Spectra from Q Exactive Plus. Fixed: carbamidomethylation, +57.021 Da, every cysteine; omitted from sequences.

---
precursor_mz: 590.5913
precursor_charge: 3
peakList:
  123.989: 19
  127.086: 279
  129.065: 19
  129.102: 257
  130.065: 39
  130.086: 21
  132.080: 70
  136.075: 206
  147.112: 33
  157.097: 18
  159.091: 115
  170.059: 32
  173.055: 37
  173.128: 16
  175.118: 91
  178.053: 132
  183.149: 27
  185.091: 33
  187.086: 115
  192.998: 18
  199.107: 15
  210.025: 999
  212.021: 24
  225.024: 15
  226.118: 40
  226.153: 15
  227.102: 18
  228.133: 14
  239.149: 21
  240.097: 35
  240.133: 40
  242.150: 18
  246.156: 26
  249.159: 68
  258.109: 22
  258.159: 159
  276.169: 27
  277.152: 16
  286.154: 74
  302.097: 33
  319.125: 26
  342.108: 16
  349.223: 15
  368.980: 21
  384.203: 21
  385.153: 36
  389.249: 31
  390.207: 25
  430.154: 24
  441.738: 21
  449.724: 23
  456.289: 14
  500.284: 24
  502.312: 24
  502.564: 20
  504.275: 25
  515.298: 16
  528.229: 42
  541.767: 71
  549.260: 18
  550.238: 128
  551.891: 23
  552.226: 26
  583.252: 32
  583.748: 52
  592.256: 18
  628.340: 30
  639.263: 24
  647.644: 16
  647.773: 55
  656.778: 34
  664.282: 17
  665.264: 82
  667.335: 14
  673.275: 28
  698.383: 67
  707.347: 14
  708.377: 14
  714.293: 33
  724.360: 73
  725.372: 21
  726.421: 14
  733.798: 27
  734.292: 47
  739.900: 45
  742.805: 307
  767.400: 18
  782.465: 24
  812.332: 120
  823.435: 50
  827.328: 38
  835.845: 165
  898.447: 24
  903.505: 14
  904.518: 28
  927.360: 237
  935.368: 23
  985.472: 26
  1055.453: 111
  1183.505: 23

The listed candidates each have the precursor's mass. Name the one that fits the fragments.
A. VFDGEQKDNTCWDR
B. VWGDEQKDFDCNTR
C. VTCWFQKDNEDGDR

Best fit: B
In terms of matched b and y ions, the counts are 3 for A, 16 for B and 2 for C.

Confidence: confident
Fragment matches: 159.091 -> Imm-W; 175.118 -> y1; 258.159 -> a2; 276.169 -> y2; 286.154 -> b2; 302.097 -> int GDE; 390.207 -> y3; 430.154 -> int GDEQ; 528.229 -> y8^2+; 550.238 -> y4; 583.252 -> y9-H2O^2+; 583.748 -> y9-NH3^2+; 592.256 -> y9^2+; 647.773 -> y10-H2O^2+; 656.778 -> y10^2+; 665.264 -> y5; 714.293 -> y11^2+; 733.798 -> y12-H2O^2+; 734.292 -> y12-NH3^2+; 742.805 -> y12^2+; 812.332 -> y6; 827.328 -> y13-NH3^2+; 835.845 -> y13^2+; 927.360 -> y7; 1055.453 -> y8; 1183.505 -> y9